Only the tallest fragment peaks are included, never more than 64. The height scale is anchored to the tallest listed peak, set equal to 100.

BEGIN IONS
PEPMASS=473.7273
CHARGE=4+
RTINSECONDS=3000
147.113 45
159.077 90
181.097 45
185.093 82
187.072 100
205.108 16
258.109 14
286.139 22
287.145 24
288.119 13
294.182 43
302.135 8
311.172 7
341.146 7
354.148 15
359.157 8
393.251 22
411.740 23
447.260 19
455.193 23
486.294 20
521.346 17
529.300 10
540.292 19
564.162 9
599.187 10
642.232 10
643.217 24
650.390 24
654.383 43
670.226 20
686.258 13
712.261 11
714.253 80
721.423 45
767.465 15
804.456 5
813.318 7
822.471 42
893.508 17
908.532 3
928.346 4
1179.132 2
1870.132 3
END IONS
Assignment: GETTTEAVDAATAEKVFK with an aluminium ion in place of three protons (+23.958 Da); the site is not settled (confidence 0.90)
Species: Streptococcus sp.
Assignments: {"y_1+ +K": 147.113, "y_2+ +F": 294.182, "y_3+ +V": 393.251, "y_4+ +K": 521.346, "y_5+ +E": 650.390, "y_6+ +A": 721.423, "y_7+ +T": 822.471, "y_7++": 411.740, "y_8+ +A": 893.508, "y_8++": 447.260, "y_10++ +DA": 540.292, "b_2+ +GE": 187.072, "b_3+ +T": 288.119, "b_6+ +TTE(al)": 643.217, "b_7+ +A": 714.253, "b_8+ +V": 813.318, "b_9+ +D": 928.346, "y_7-H2O+": 804.456, "a_2+": 159.077, "a_7+": 686.258, "int. DAA": 258.109, "int. AVD": 286.139, "int. TAE": 302.135, "int. DAAT": 359.157}

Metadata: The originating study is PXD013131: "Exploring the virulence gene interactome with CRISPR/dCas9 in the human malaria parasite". The sample was taken from Plasmodium falciparum 3D7. The study identifies proteins associated with var virulence gene regulatory elements in Plasmodium falciparum by targeting a tagged, catalytically inactive Cas9 to var promoters or introns, cross-linking, and immunoprecipitating chromatin for label-free proteomics. A non-targeted dCas9 strain served as background control, with replicate immunoprecipitations per strain. Conditions of this sample: strain: 3D7. The digestion used trypsin. Fragmentation was carried out by HCD, with Q Exactive HF-X as the instrument.